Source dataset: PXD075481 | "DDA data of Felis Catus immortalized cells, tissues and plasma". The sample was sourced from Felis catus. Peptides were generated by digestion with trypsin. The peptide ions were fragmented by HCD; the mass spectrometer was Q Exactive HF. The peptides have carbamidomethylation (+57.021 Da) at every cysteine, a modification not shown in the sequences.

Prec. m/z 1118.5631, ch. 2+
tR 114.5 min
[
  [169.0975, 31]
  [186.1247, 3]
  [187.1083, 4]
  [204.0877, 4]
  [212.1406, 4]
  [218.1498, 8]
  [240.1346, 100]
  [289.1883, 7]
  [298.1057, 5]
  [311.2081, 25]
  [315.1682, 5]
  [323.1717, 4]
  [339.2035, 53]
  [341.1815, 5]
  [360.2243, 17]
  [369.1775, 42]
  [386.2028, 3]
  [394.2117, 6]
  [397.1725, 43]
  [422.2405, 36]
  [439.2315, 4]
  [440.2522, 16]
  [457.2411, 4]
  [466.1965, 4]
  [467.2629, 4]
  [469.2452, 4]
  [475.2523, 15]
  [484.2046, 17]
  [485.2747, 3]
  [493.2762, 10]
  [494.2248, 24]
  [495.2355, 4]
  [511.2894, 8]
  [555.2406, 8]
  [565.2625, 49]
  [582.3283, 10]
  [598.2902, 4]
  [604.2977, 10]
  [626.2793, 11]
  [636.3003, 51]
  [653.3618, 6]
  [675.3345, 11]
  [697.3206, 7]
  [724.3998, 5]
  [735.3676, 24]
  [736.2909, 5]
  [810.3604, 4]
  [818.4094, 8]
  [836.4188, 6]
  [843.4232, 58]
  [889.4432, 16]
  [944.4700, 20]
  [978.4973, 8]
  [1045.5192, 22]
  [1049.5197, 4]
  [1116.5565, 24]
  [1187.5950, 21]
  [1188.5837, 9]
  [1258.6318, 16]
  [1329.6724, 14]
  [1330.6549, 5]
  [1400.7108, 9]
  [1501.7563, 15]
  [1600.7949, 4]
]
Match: [-17.0265]-QADVPAAVTAAAAATTPAAEDAAAK (confidence 99%)
Mods: cyclisation to pyroglutamate on the N-terminus | Error: +4.4 ppm | Bond coverage: 20 of 24 | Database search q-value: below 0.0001 | Source protein: Neuromodulin (GAP43, Q6S9D9) | Residues whose order the peaks leave open: Q1-D3, P17-A18, A24-K25
Assignments: [(240.1346, "internal-PAA"), (843.4232, "y9"), (339.2035, "internal-VPAA"), (636.3003, "b7"), (565.2625, "b6"), (397.1725, "b4"), (369.1775, "a4"), (169.0975, "internal-PA"), (735.3676, "b8"), (1116.5565, "y12"), (494.2248, "b5"), (1045.5192, "y11"), (1187.5950, "y13"), (944.4700, "y10"), (360.2243, "y4"), (484.2046, "internal-PAAED"), (440.2522, "internal-PAAVT"), (1258.6318, "y14"), (889.4432, "b10-H2O"), (475.2523, "y5"), (1501.7563, "y17"), (1329.6724, "y15"), (675.3345, "y7"), (604.2977, "y6"), (1400.7108, "y16"), (511.2894, "internal-PAAVTA"), (218.1498, "y2"), (978.4973, "b11"), (555.2406, "internal-PAAEDA"), (818.4094, "b9-H2O"), (289.1883, "y3"), (836.4188, "b9"), (315.1682, "internal-TAAA"), (298.1057, "b3"), (341.1815, "internal-TPAA"), (457.2411, "y5-H2O"), (1049.5197, "b12")]